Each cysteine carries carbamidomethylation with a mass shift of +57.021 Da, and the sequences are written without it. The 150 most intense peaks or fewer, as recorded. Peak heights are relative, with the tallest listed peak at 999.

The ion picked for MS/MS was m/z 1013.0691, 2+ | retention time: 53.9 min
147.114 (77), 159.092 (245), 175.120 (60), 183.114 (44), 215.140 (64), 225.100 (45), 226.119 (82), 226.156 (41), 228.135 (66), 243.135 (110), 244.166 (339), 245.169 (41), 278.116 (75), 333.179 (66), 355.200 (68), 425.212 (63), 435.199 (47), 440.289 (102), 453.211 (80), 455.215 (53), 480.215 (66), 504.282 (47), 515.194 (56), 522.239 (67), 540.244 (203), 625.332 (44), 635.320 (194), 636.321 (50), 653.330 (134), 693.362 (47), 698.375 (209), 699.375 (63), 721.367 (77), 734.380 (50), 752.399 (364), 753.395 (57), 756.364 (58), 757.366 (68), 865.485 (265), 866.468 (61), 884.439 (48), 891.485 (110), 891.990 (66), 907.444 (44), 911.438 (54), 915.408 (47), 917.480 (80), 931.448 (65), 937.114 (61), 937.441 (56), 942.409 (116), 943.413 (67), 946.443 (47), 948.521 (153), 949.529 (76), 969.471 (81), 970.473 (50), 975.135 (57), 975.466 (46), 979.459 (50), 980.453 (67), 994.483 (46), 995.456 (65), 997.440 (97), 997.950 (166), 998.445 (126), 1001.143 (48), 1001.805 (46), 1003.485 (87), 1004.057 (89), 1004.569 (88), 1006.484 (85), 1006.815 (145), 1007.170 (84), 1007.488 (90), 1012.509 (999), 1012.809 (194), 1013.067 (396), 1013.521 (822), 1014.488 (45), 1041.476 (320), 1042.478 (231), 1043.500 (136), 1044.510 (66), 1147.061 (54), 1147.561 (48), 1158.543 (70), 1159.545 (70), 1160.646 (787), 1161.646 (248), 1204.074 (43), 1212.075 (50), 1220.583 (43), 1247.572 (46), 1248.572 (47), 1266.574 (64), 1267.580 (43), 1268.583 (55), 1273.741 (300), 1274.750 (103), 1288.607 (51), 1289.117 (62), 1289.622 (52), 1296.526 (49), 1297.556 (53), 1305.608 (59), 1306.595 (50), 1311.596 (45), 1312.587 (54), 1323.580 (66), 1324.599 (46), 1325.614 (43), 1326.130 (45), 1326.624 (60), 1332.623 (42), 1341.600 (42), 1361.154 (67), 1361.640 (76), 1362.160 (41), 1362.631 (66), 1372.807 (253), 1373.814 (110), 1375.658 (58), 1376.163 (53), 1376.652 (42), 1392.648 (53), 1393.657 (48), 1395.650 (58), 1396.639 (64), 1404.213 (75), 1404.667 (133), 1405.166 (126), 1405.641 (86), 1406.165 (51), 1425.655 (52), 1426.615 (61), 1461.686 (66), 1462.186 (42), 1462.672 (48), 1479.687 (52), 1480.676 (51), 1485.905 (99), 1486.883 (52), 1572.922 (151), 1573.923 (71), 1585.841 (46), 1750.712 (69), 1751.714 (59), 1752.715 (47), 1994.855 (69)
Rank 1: DISHSIVLPAAVSSAHPVPK (prob. 90%)
Molecular formula: C91H149N25O27; Calculated monoisotopic mass: 2024.1055 Da; Precursor error: +9.0 ppm; Explained intensity: 31%; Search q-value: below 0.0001; Protein match: Methionine aminopeptidase 1D, mitochondrial (METAP1D, Q6UB28); Neutral mass: 2024.124 Da; Stretches of unproven order: D1-H4, P9-H16, P17-V18
Assigned peaks: 1160.646 y12, 1013.067 parent(2+), 752.399 b7, 244.166 y2, 1273.741 y13, 865.485 b8, 1372.807 y14, 1161.646 y12+i, 540.244 b5, 635.320 b6-18, 1572.922 y16, 653.330 b6, 1373.814 y14+i, 891.485 b18(2+), 1274.750 y13+i, 440.289 y4, 1004.057 parent-18(2+), 453.211 b4, 147.114 y1, 1573.923 y16+i, 522.239 b5-18, 891.990 b18(2+)+i, 636.321 b6-18+i, 435.199 b4-18, 1585.841 b16, 625.332 a6, 226.156 y2-18, 245.169 y2+i

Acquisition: Species sampled: Homo sapiens. Sample details: strain: HEK293T; material: cells; genotype: overexpression of Flag-tagged human RIPK1; treatment: anti-Flag pull-down of Flag-RIPK1; extract: anti-Flag immunoprecipitate, in-gel tryptic digest. Digestion: trypsin. Fragment spectra were generated by HCD and measured on Orbitrap Fusion.